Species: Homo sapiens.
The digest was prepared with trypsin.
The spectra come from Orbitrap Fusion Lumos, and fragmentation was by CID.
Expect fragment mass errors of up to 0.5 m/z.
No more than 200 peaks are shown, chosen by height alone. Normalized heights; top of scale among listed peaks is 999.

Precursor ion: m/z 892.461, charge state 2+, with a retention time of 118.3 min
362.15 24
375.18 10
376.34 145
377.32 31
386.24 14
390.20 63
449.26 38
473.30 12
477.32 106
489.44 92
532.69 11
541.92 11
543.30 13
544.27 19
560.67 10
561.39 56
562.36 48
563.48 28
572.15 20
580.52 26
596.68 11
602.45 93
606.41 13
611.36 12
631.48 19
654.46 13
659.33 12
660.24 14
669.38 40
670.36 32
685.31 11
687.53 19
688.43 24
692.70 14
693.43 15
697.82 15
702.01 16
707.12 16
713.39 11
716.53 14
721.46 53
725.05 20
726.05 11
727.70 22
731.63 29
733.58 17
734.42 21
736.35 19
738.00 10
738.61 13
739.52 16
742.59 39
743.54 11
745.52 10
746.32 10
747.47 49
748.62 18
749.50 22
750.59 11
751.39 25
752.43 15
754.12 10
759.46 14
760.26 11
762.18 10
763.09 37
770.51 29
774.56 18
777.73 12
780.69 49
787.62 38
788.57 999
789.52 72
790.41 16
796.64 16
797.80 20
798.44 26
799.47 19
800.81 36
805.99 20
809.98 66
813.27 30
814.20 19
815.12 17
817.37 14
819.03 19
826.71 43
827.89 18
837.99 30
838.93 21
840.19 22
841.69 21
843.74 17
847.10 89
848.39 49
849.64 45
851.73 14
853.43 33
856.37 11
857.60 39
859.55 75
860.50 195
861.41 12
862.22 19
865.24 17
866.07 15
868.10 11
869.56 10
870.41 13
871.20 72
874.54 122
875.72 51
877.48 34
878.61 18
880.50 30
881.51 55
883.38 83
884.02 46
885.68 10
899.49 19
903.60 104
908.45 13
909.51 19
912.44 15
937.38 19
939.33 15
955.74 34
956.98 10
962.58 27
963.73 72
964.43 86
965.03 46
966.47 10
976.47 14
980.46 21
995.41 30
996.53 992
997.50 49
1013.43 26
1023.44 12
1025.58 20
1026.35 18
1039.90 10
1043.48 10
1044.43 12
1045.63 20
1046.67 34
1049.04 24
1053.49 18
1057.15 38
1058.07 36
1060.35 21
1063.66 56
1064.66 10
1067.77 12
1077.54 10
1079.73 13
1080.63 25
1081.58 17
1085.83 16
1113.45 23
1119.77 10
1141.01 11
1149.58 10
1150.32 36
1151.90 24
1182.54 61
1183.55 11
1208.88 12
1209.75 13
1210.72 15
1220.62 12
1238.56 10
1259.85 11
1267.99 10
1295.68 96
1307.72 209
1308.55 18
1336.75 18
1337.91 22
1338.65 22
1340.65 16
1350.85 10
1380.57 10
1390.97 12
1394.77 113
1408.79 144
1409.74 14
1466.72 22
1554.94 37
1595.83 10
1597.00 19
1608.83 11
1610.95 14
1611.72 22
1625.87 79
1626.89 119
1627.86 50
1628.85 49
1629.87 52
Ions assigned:
788.57,y5
996.53,b6
1307.72,y9
376.34,y1
1408.79,b10
1394.77,y10
477.32,b2
903.60,y6
1295.68,b9
602.45,y3
489.44,y2
883.38,prec-H2O++
789.52,y5 13C
390.20,b1
1182.54,b8
1063.66,y7
881.51,b5
721.46,b4
997.50,b6 13C
449.26,a2
1046.67,y7-NH3
853.43,a5
377.32,y1 13C
770.51,y5-H2O
731.63,y4
1045.63,y7-H2O
1308.55,y9 13C
1409.74,b10 13C
1183.55,b8 13C
1064.66,y7 13C
Possible sequences: {"[+229.1629]-C[+57.0215]SPFC[+57.0215]N[+0.9840]GEILK[+229.1629]": 0.99}
Modified residues: a TMT 6/10/11-plex tag on the N-terminus, carbamidomethylation on C1, carbamidomethylation on C5, deamidation on N6 and a TMT 6/10/11-plex tag on K11
Molecular formula: C72[13C]8H128N16[15N]2O23S2
Monoisotopic mass: 1782.9050 Da
Matched intensity: 48%
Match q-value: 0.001
Source protein: Cap-specific mRNA (nucleoside-2'-O-)-methyltransferase 2 (CMTR2, Q8IYT2)
Location: 507-517
Neutral mass: 1782.907 Da
Order not fixed by the main ion series: P3-F4